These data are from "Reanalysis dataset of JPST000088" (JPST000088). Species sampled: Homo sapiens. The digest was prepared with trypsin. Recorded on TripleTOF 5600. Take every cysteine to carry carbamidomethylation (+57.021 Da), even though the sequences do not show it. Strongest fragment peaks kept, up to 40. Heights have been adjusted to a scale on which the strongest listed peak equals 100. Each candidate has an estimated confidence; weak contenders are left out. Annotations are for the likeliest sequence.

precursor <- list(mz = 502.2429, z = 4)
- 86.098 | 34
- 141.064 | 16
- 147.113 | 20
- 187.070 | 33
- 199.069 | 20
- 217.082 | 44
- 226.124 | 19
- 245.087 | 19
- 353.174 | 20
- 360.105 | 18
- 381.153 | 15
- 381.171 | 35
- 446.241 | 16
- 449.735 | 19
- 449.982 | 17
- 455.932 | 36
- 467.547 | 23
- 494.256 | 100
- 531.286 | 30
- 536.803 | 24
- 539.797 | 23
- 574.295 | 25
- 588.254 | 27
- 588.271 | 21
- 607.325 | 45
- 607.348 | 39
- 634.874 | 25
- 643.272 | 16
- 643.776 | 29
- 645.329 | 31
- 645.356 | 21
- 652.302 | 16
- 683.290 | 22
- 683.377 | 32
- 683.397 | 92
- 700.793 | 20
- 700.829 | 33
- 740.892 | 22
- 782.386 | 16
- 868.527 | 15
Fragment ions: y1 +K 147.11, b11²⁺ 588.27, b12²⁺ +Q 652.30, L/I immonium 86.10
Ranked matches: {"SRSTSRGDVNDQDAIQEK": "60%", "something unlisted": "40%"}
Precursor neutral mass: 2004.942 Da